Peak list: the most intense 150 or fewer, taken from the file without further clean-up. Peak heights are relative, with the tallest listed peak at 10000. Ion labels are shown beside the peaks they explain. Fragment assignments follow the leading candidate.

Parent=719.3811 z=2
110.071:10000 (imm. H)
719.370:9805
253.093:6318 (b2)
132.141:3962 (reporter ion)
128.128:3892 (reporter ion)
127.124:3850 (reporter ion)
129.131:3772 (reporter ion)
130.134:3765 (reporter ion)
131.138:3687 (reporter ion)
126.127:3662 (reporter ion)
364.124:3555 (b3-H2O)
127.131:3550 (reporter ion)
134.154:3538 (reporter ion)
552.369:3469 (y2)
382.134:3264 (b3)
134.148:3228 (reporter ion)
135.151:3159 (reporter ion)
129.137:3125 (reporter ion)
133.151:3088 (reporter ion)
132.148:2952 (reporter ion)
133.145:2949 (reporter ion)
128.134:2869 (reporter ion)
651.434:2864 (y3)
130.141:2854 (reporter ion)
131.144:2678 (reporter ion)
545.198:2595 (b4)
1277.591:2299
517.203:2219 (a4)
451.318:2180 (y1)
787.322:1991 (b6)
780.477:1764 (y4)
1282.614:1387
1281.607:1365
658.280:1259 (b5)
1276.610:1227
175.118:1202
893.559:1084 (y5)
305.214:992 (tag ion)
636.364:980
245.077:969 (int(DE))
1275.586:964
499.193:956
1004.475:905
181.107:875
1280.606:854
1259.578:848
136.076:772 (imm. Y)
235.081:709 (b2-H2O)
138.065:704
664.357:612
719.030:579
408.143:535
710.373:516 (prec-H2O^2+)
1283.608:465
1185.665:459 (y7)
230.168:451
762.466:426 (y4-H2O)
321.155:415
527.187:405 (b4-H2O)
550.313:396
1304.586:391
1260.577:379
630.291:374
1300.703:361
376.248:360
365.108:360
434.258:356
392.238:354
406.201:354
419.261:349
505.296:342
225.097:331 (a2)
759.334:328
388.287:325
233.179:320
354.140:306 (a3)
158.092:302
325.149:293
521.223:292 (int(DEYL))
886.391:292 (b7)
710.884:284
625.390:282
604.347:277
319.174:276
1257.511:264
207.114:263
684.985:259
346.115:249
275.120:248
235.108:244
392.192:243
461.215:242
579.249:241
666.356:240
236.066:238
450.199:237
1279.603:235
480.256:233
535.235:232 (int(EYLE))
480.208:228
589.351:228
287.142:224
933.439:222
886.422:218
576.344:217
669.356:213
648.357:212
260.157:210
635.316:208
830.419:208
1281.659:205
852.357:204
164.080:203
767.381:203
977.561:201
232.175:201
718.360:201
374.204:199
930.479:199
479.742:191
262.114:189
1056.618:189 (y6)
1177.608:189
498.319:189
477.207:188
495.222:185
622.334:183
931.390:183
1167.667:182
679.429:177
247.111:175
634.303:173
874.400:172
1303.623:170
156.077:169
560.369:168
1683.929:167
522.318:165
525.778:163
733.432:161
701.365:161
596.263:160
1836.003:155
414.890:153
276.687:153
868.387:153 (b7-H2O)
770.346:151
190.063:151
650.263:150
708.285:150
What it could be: {"HDEYLEVTK(tmtpro)": "confident"}
Mods: a TMTpro tag on K9 | Calculated monoisotopic mass: 1436.7472 Da | Intensity explained: 70% | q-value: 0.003 | From protein: Microtubule-associated protein 1A (MAP1A, P78559) | Taxon: Homo sapiens | Measured neutral mass: 1436.748 Da

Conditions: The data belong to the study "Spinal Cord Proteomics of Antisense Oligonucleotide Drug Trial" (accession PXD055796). Source organism: Homo sapiens. Sample conditions: run type: fraction series; material: spinal cord tissue; extract: high-pH reversed-phase peptide fraction; fraction: 43. Protease for the digest: trypsin. Tandem mass spectra were obtained on Orbitrap Astral by means of HCD fragmentation.